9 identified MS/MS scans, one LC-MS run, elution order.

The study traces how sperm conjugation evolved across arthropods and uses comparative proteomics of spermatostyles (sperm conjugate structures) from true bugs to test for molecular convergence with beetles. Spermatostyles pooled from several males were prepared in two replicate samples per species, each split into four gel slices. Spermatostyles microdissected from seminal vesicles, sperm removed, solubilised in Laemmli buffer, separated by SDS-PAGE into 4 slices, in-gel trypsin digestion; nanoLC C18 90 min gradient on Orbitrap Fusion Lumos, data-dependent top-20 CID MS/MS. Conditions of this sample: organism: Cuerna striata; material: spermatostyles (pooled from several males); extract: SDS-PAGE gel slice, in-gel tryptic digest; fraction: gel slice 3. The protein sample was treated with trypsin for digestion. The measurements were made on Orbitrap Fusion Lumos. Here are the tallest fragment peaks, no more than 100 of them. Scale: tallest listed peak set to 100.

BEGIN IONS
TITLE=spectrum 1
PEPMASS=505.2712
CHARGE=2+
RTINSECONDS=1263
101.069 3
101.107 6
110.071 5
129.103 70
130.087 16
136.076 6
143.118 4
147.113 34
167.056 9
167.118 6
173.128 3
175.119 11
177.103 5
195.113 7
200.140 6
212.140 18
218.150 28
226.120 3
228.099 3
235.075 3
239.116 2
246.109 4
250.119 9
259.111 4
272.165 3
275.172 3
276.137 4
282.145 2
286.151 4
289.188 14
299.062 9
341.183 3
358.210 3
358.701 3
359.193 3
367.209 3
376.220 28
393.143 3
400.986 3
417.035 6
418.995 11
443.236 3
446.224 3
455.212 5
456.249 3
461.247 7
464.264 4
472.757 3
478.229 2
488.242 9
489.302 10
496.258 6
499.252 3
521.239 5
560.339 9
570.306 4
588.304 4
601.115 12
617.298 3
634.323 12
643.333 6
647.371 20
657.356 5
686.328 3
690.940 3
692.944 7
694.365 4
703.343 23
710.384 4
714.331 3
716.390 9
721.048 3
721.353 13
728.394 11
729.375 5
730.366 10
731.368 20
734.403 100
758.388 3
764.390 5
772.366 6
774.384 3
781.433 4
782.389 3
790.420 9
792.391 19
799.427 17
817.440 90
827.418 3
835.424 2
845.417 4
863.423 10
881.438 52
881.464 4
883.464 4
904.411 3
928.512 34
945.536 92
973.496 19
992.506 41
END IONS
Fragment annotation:
- a1, 101.11
- y1-H2O, 129.10
- y1-NH3, 130.09
- y1, 147.11
- y2-H2O, 200.14
- b2-CH4SO, 212.14
- y2, 218.15
- internal SSA-H2O, 228.10
- internal SSA, 246.11
- b2-NH3, 259.11
- b2, 276.14
- y3, 289.19
- y4-H2O, 358.21
- y8-H2O^2+, 358.70
- y4-NH3, 359.19
- y4, 376.22
- internal M[Oxidation]SSA, 393.14
- y5, 489.30
- b5, 521.24
- y6, 560.34
- b6-NH3, 617.30
- b6, 634.32
- y7, 647.37
- b7-CH4SO, 657.36
- b7-H2O, 703.34
- y8-H2O, 716.39
- b7, 721.35
- b8-CH4SO, 728.39
- y8, 734.40
- b8-H2O, 774.38
- b8, 792.39
- b9-CH4SO, 799.43
- y9-CH4SO, 817.44
- b9-H2O, 845.42
- b9, 863.42
- y9, 881.44
Candidate peptides:
#1 KM[Oxidation]SSALSAAK (99%)

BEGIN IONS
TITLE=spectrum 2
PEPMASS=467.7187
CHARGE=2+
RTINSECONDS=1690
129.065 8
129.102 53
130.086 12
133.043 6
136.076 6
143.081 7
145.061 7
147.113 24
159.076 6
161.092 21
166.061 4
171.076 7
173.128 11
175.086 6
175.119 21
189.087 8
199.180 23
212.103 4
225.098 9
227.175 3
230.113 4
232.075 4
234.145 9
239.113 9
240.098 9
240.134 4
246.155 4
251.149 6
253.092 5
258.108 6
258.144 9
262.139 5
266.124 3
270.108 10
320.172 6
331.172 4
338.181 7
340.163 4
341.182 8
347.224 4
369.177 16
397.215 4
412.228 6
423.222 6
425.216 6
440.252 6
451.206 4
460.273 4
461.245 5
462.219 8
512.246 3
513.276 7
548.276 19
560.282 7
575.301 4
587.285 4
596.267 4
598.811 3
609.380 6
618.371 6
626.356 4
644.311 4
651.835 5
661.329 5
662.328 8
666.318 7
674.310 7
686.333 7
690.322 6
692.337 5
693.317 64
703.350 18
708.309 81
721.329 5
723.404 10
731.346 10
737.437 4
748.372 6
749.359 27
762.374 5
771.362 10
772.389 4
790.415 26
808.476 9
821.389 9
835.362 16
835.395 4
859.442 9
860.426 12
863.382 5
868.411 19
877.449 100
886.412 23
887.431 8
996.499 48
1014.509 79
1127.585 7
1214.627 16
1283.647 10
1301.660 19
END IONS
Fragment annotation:
- y1-H2O, 129.10
- y1-NH3, 130.09
- C(cam) immonium, 133.04
- y1, 147.11
- b2, 232.08
- y2, 262.14
- y4, 462.22
- y5, 575.30
- y6-NH3, 686.33
- y7, 863.38
Candidate peptides:
#1 AC[Carbamidomethyl]QIAEDK (90%)
Probably mixed in: QQLAQDHHSTPLTHQK (4+), giving y3 412.23, y4 513.28, y5 626.36, b7 821.39

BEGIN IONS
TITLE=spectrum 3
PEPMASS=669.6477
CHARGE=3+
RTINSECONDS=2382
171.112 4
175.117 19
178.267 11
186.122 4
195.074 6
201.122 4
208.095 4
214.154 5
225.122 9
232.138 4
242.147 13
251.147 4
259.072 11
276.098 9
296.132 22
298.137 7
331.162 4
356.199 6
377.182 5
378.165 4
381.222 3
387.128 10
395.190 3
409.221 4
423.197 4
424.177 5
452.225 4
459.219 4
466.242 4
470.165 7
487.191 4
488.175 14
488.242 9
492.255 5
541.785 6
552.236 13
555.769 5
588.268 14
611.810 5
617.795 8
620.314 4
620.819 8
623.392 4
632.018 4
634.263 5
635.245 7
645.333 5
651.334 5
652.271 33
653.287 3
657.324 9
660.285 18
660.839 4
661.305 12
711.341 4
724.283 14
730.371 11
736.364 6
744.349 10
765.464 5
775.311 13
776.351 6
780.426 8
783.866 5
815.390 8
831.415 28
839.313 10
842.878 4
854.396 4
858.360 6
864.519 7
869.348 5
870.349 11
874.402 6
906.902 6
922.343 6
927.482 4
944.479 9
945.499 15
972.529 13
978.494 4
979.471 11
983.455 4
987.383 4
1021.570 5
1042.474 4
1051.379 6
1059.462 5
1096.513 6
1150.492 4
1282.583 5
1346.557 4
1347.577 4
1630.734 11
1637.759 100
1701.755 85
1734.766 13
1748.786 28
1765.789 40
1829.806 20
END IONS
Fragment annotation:
- y1, 175.12
- a2, 214.15
- b2-NH3, 225.12
- b2, 242.15
- y3, 423.20
- y4-CH4SO, 488.24
- y4, 552.24
- y6-CH4SO, 660.29
- y6, 724.28
- y13-NH3^2+, 775.31
- b14-H2O^2+, 783.87
- y7, 839.31
- y8-CH4SO, 922.34
- b9, 1021.57
- y14-CH4SO, 1630.73
- y15, 1765.79
Candidate peptides:
#1 IQAQRPVVEM[Oxidation]DGDEM[Oxidation]TR (90%)

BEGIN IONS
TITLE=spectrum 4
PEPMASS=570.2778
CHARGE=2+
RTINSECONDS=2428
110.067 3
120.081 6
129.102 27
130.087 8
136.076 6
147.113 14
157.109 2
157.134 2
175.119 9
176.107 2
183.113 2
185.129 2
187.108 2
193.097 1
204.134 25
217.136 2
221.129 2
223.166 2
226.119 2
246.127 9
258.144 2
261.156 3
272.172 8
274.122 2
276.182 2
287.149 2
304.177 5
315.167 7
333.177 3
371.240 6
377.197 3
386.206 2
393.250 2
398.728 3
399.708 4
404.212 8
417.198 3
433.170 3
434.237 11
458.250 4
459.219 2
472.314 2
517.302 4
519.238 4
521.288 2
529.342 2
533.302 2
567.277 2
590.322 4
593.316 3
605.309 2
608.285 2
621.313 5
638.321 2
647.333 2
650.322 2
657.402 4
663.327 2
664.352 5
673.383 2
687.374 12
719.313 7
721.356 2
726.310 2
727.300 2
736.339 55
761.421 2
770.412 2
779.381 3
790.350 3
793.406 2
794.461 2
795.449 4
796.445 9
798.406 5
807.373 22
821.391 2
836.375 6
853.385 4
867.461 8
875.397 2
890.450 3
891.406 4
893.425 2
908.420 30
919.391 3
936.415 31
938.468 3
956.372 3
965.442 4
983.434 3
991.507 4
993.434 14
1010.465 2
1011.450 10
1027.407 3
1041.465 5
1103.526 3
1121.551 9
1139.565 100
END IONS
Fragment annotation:
- F immonium, 120.08
- y1-H2O, 129.10
- y1-NH3, 130.09
- Y immonium, 136.08
- y1, 147.11
- y2-NH3, 187.11
- y2, 204.13
- a2, 276.18
- b2-NH3, 287.15
- b2, 304.18
- y3-H2O, 315.17
- y3, 333.18
- y4-H2O, 386.21
- y4, 404.21
- internal PGYD, 433.17
- b4, 458.25
- y5, 519.24
- a5, 593.32
- b5, 621.31
- b6-NH3, 719.31
- b6, 736.34
- a7, 779.38
- b7-NH3, 790.35
- b7, 807.37
- y8, 836.38
- a8, 908.42
- b8-NH3, 919.39
- b8, 936.42
- y9-H2O, 965.44
- y9, 983.43
- b9, 993.43
Candidate peptides:
#1 RFPGYDAEGK (99%)
Probably mixed in: IANDC[Carbamidomethyl]TGDFK (2+), giving b2 185.13, y5 567.28, y6 727.30, y8 956.37, y9 1027.41

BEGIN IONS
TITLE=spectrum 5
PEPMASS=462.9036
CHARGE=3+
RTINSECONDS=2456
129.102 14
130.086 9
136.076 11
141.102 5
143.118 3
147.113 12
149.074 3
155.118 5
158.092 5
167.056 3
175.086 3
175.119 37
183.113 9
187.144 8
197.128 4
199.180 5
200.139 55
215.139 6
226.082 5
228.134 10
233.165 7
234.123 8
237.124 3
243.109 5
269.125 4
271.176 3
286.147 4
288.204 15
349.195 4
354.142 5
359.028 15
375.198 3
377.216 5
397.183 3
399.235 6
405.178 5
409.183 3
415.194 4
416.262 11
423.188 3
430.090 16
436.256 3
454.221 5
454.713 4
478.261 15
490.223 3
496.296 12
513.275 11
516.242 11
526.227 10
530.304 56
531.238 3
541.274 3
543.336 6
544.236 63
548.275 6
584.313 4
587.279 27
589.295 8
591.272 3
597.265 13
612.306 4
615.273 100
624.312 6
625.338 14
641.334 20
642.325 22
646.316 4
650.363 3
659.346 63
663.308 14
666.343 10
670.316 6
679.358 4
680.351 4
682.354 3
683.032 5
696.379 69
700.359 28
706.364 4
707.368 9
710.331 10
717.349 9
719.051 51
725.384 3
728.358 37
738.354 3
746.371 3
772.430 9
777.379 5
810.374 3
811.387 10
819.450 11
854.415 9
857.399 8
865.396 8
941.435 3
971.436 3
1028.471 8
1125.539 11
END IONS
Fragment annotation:
- y1-NH3, 158.09
- y1, 175.12
- internal NQ, 243.11
- b2-NH3, 269.13
- y2-NH3, 271.18
- b2, 286.15
- y2, 288.20
- b3-H2O, 397.18
- y3-NH3, 399.24
- b3, 415.19
- y3, 416.26
- y4-NH3, 513.28
- a4, 516.24
- b4-H2O, 526.23
- y4, 530.30
- b4, 544.24
- a5, 587.28
- b5-H2O, 597.27
- b5, 615.27
- y5-H2O, 641.33
- y5-NH3, 642.33
- y5, 659.35
- a6, 700.36
- b6, 728.36
- y6, 772.43
- b7, 857.40
- b8, 971.44
Candidate peptides:
#1 EREEALENQIR (99%)

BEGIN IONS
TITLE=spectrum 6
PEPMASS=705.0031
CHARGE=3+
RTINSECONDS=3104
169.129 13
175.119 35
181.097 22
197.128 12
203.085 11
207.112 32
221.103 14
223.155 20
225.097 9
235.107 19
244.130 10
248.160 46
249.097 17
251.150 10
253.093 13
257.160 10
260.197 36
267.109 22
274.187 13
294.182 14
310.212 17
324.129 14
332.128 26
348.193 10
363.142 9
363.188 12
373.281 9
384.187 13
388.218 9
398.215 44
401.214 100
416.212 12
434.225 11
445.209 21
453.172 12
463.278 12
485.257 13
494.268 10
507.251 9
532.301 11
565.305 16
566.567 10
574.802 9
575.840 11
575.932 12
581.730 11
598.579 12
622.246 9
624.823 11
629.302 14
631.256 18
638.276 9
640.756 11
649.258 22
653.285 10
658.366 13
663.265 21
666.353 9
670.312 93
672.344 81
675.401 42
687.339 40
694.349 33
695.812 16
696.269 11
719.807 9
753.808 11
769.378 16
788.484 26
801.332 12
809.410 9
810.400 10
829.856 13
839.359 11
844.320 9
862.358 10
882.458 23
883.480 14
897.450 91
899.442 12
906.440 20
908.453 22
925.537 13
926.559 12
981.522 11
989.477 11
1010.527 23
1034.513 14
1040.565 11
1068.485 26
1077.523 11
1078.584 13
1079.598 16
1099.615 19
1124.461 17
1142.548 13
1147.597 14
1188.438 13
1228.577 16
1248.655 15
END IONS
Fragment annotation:
- a2, 207.11
- b2, 235.11
- y2, 260.20
- y3, 373.28
- y9^2+, 463.28
- y7-NH3, 658.37
- b11^2+, 663.27
- y7, 675.40
- b12^2+, 719.81
- y8, 788.48
- b7-CH4SO, 801.33
- y15^2+, 809.41
- b16-NH3^2+, 862.36
- y9, 925.54
- y10, 1040.57
- b10-CH4SO, 1124.46
- b10, 1188.44
- y12, 1248.66
Candidate peptides:
#1 YAM[Oxidation]NTHMHADHITGSGLLK (85%)
#2 YAMNTHM[Oxidation]HADHITGSGLLK (10%)
These differ only in where the modification sits.

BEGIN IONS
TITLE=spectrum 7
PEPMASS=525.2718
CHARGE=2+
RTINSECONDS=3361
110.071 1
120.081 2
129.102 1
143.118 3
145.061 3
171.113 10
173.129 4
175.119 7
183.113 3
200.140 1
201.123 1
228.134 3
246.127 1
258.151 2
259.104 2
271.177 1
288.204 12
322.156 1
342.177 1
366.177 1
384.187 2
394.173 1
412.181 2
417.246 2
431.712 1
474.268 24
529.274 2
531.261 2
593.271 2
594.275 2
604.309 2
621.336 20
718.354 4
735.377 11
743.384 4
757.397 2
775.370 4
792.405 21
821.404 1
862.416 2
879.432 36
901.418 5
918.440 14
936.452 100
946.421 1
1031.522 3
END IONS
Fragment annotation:
- F immonium, 120.08
- a2, 143.12
- internal GS, 145.06
- b2, 171.11
- y1, 175.12
- internal SGN, 259.10
- y2-NH3, 271.18
- y2, 288.20
- b5-NH3, 412.18
- y3, 417.25
- y4, 474.27
- y5-NH3, 604.31
- y5, 621.34
- y6-NH3, 718.35
- y6, 735.38
- y7-NH3, 775.37
- y7, 792.41
- y8, 879.43
- y9-H2O, 918.44
- y9, 936.45
Candidate peptides:
#1 IGSGNFGELR (99%)

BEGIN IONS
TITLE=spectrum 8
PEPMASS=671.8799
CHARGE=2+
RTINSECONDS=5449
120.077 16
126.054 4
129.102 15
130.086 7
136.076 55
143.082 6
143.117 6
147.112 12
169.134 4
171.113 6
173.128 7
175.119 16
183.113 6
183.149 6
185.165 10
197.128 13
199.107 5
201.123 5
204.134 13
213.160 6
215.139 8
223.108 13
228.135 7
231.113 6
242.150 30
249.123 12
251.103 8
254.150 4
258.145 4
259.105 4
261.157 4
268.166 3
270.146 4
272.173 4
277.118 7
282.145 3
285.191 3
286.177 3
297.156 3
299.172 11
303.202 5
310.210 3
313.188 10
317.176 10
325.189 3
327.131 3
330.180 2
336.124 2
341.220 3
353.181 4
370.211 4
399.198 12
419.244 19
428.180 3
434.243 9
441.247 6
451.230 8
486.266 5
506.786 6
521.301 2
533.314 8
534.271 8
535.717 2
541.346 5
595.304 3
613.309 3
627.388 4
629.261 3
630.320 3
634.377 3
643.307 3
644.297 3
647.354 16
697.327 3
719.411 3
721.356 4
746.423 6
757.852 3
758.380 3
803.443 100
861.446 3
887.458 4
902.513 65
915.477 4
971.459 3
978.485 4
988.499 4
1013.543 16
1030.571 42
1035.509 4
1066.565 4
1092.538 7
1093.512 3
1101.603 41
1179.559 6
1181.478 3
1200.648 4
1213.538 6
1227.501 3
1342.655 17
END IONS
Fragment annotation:
- b2, 143.08
- internal AV-CO, 143.12
- internal AV, 171.11
- y1, 175.12
- internal VL-CO, 185.17
- internal VL, 213.16
- internal QV, 228.14
- b3, 242.15
- a4, 285.19
- internal VAQ, 299.17
- b4, 313.19
- internal AVAQ, 370.21
- y3, 419.24
- b5, 441.25
- y9-H2O^2+, 506.79
- y4, 534.27
- y5, 647.35
- y6, 746.42
- y7, 803.44
- y8, 902.51
- y9-NH3, 1013.54
- y9, 1030.57
- y10, 1101.60
Candidate peptides:
#1 AAVAQVGVLDMLR (99%)

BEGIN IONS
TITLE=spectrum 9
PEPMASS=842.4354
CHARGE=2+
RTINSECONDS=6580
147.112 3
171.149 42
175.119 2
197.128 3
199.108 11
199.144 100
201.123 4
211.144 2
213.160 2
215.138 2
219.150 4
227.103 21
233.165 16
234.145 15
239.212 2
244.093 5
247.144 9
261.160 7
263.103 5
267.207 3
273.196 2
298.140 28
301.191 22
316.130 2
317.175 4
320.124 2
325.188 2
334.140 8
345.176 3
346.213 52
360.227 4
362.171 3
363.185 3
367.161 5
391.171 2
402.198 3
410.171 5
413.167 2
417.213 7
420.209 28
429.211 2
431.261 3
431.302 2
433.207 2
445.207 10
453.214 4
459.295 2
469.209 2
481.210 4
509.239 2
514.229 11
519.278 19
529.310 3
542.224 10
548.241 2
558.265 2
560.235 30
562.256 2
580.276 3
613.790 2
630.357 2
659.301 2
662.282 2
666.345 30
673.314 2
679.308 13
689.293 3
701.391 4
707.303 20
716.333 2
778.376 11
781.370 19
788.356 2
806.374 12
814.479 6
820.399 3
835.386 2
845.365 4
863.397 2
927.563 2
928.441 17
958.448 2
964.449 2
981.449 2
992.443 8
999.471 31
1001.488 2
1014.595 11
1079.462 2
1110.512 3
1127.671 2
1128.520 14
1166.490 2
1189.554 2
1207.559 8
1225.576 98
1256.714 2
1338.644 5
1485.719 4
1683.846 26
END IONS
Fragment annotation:
- y1, 147.11
- a2, 171.15
- internal PE-CO, 199.11
- b2, 199.14
- internal LP, 211.14
- internal VF-CO, 219.15
- internal PE, 227.10
- internal FL-CO, 233.17
- y2, 234.15
- internal VF, 247.14
- internal FL, 261.16
- internal FD, 263.10
- internal PEA, 298.14
- internal AFD, 334.14
- y3-H2O, 345.18
- b3, 346.21
- internal VFL, 360.23
- internal DFV, 362.17
- y3, 363.19
- y4-H2O, 402.20
- internal FDF, 410.17
- y4, 420.21
- a4, 431.30
- internal FVGE, 433.21
- internal PEAF, 445.21
- b4, 459.30
- internal AFDF, 481.21
- internal FDFV, 509.24
- y5, 519.28
- internal PEAFD, 560.24
- y6, 666.35
- internal PEAFDF, 707.30
- y7, 781.37
- y8, 928.44
- y9, 999.47
- y10-H2O, 1110.51
- y10, 1128.52
- y11-H2O, 1207.56
- y11, 1225.58
- y12, 1338.64
- y13, 1485.72
Candidate peptides:
#1 VVFLPEAFDFVGESK (99%)